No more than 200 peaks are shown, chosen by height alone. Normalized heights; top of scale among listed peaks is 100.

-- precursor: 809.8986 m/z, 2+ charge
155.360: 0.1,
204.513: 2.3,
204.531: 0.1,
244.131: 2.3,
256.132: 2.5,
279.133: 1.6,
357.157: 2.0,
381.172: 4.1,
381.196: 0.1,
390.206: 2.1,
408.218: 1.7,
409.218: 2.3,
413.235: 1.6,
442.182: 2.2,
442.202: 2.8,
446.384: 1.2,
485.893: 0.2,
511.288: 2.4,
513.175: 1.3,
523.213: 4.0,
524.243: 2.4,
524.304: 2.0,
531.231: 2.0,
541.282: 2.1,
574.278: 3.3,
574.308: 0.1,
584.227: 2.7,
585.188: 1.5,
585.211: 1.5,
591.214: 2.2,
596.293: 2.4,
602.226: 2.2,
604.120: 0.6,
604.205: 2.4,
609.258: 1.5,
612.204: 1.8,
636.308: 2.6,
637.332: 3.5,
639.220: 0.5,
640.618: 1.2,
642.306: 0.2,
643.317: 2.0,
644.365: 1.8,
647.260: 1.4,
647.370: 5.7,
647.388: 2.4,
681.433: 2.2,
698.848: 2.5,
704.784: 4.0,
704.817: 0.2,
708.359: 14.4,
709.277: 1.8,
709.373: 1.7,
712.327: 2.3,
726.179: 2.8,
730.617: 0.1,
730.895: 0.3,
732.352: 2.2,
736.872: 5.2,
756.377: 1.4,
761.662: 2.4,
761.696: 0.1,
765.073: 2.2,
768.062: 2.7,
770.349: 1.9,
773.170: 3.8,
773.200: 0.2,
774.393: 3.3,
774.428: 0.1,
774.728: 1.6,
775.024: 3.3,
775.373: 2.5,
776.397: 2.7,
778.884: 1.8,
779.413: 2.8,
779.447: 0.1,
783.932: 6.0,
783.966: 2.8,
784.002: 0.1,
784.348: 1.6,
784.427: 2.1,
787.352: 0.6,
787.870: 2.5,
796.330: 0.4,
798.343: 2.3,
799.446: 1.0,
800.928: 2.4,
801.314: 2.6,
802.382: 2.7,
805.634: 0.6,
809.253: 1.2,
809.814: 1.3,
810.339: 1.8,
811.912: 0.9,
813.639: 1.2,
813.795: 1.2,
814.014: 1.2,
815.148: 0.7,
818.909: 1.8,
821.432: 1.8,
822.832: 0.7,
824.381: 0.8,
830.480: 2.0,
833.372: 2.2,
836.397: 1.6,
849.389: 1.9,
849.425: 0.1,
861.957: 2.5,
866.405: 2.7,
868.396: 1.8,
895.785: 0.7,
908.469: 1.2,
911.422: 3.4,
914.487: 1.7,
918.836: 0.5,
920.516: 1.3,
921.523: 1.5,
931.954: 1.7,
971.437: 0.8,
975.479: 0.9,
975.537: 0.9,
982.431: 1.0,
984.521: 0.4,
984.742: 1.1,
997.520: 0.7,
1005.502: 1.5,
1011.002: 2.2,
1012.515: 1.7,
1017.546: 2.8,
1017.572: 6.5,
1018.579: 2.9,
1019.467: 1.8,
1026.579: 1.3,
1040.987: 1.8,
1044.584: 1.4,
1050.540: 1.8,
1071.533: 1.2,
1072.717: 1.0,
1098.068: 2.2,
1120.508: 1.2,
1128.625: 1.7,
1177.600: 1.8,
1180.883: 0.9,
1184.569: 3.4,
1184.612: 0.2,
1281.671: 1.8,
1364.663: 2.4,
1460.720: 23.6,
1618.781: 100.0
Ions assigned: b2 = 256.132 | y3 = 409.218 | y4 = 524.243 | b5 = 602.226 | y5 = 637.332 | y6 = 708.359 | a7 = 770.349 | b7 = 798.343 | b8 = 911.422 | y8 = 920.516 | y9 = 1017.572 | y9 isotope = 1018.579 | y10 = 1177.600 | y13 = 1460.720 | prec = 1618.781
Candidate peptides: {"[Carbamidomethyl]-TPADC[Carbamidomethyl]PVIAIDSFR": 0.90}
PTMs: carbamidomethylation on the N-terminus and carbamidomethylation on C5 | Matched intensity: 42% | Cleavages seen: 10 of 13 | From protein: Endoplasmic reticulum resident protein 44 (Erp44, Q9D1Q6) | Location: 314-327 | Precursor neutral mass: 1617.783 Da

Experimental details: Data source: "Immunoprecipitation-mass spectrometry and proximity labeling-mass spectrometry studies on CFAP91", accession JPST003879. Derived from Mus musculus. Conditions of this sample: method: nanoLC-MS/MS, timsTOF Pro. For digestion, trypsin was used.